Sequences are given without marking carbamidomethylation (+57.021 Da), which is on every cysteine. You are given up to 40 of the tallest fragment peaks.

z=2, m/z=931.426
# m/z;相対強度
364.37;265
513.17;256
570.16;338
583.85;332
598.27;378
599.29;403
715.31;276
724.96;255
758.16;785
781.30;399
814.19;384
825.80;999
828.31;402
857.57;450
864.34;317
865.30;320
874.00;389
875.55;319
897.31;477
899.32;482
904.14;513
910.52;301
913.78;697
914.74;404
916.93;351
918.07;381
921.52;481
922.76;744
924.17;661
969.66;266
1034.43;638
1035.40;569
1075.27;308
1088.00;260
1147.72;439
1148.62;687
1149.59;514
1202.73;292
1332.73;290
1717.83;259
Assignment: NGEDNGKLLYCSFCGK
Probability correct: 99%
Modified residues: only the fixed ones
Calculated mass: 1860.8135 Da
Backbone bonds with an ion: 8 of 15
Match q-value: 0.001
Measured neutral mass: 1860.837 Da
Peak annotations:
y3 364.37
y5 598.27
y6 758.16
y7 921.52
y8 1034.43
y9 1147.72
y11 1332.73
y13²⁺ 781.30
b7 715.31
b8 828.31
b5-NH3 513.17
b6-NH3 570.16
precursor-H2O²⁺ 922.76

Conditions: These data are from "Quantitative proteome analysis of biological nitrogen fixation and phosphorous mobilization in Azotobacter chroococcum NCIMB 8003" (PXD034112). Conditions of this sample: organism: Azotobacter chroococcum; strain: NCIMB 8003; material: cells. The proteins had been digested by trypsin. Peptides were fragmented with CID and the spectra were recorded on Orbitrap Fusion. Fragment masses are of low resolution, good to about 0.5 m/z.